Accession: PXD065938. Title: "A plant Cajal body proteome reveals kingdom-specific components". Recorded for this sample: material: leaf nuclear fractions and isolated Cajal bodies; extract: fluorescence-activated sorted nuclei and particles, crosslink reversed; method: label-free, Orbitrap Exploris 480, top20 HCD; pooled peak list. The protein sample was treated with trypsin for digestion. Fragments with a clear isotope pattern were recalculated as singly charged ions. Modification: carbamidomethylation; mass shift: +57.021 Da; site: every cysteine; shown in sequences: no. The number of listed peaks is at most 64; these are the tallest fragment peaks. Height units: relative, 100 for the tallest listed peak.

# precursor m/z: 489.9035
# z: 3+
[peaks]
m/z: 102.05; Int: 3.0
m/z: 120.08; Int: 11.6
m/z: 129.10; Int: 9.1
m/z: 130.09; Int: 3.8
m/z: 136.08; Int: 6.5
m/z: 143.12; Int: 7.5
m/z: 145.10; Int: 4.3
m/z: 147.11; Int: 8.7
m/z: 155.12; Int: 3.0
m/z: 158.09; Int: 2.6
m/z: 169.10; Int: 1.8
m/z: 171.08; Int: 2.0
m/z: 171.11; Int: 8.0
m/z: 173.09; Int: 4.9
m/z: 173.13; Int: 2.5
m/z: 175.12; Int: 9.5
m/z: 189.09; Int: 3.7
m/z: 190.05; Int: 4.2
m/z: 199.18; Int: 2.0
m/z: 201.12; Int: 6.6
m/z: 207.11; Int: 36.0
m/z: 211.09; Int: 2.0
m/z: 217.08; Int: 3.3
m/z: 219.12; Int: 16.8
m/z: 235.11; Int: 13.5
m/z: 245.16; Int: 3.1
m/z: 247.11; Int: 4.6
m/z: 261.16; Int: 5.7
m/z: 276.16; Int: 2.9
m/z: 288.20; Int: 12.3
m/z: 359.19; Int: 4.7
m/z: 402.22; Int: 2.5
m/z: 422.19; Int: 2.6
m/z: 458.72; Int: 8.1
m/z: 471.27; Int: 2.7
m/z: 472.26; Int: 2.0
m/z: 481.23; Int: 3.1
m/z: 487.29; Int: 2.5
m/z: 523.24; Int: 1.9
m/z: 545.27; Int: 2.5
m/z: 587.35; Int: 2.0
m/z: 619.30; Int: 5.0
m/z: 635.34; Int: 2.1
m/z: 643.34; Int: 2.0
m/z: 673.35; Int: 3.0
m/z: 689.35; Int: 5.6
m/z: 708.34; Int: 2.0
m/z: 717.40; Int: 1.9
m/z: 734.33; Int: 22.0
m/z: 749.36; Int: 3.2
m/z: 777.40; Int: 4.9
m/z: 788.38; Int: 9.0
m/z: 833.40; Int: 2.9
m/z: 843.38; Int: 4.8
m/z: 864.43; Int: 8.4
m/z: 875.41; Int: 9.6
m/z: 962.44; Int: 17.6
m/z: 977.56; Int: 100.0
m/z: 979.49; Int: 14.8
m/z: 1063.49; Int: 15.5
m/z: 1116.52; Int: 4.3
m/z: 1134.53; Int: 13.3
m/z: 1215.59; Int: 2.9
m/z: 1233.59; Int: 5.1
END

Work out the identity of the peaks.
147.11 (y1 +K), 359.19 (y3 +PD), 487.29 (y4 +K), 673.35 (y6 +AD), 788.38 (y7 +D), 875.41 (y8 +S), 962.44 (y9 +S), 1063.49 (y10 +T), 1134.53 (y11 +A), 1233.59 (y12 +V), 235.11 (b2 +SF), 129.10 (y1-H2O), 130.09 (y1-NH3), 523.24 (y10-H2O++), 1116.52 (y11-H2O), 1215.59 (y12-H2O), 207.11 (a2), 120.08 (Imm-F)

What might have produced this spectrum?
SFVATSSDADKPDK
P(correct): 99%

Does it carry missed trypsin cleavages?
None were missed.

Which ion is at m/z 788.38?
m/z 788.38 is y7: the last 7 residues (DADKPDK), charge 1+.

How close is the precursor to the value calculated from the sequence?
The computed m/z is 489.9036; the error is therefore -0.2 ppm.